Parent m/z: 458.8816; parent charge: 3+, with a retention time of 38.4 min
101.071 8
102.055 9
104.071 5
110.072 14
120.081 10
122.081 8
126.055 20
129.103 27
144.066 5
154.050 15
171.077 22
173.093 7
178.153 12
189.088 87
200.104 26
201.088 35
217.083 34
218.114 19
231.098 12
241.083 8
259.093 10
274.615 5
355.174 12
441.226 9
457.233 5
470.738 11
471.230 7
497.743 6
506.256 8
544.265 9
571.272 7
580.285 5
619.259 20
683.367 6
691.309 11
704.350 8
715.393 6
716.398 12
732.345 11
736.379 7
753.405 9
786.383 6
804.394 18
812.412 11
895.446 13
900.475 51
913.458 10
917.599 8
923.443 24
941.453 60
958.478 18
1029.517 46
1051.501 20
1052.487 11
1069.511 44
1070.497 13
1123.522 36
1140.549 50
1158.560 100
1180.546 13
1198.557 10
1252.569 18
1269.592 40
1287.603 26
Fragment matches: 218.114 (y2+); 355.174 (y3+); 753.405 (y6+); 900.475 (y7+); 1029.517 (y8+); 1158.560 (y9+); 1287.603 (y10+); 217.083 (b2+); 200.104 (y2-H2O+); 201.088 (y2-NH3+); 736.379 (y6-NH3+); 506.256 (y8-H2O++); 1140.549 (y9-H2O+); 571.272 (y9-NH3++); 1269.592 (y10-H2O+); 189.088 (a2+); 231.098 (internal-EE-CO); 241.083 (internal-EE-H2O); 259.093 (internal-EE); 101.071 (Imm-Q); 102.055 (Imm-E); 110.072 (Imm-H); 120.081 (Imm-F)
Proposed peptide: SEEEFERIHQA
Est. probability: 99%
Chemical formula: C58H87N17O22 | Monoisotopic mass: 1373.6212 Da | Explained intensity: 52% | Backbone bonds with an ion: 7 of 10 | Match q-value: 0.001 | Protein's organism: Homo sapiens | Neutral mass: 1373.623 Da

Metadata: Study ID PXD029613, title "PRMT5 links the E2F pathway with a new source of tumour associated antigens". The sample originates from Homo sapiens. Immunopeptidomics of HLA class I peptides from HCT116 colon cancer cells treated with the PRMT5 inhibitor T1-44 or DMSO vehicle. The aim is to find retained-intron-derived peptides presented on MHC class I after PRMT5 inhibition. Sample details: strain: HCT116; material: colon cancer cells. Enzyme field: none; sample not digested. Tandem mass spectra were obtained on Orbitrap Fusion Lumos.